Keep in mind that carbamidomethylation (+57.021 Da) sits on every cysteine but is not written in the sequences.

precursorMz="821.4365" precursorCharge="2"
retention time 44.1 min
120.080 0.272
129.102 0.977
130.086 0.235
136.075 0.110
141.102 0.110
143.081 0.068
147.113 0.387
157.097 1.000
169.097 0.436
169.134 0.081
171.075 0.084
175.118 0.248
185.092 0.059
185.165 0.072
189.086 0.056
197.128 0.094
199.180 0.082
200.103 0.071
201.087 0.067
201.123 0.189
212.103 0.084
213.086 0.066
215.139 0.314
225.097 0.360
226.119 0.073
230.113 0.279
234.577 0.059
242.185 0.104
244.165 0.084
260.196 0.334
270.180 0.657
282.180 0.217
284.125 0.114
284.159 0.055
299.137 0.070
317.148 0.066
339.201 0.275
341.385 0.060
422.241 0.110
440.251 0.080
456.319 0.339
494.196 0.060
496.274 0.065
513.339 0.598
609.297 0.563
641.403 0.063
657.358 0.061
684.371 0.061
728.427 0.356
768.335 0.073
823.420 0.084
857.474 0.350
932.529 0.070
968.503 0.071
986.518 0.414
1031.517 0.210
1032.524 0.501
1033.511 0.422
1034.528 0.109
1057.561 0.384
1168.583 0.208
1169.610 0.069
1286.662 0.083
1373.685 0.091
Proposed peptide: (+42.01)-LLSTQAEESQGPVLK 0.99
Theoretical neutral mass: 1640.8621 Da
Explained intensity: 38%
Backbone bonds with an ion: 11 of 14
Protein: Pro-interleukin-16 (IL16, Q14005)
Protein positions: 944-958
Neutral mass: 1640.858 Da
Annotated peaks: 129.102 = y1-H2O, 130.086 = y1-NH3, 147.113 = y1, 242.185 = y2-H2O, 260.196 = y2, 299.137 = STQ-H2O internal, 317.148 = STQ internal, 456.319 = y4, 513.339 = y5, 641.403 = y6, 728.427 = y7, 857.474 = y8, 968.503 = y9-H2O, 986.518 = y9, 1057.561 = y10, 1168.583 = y11-NH3, 1286.662 = y12, 1373.685 = y13

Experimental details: The sample was sourced from Homo sapiens. The peptides result from digestion with trypsin. The experiment used HCD for fragmentation.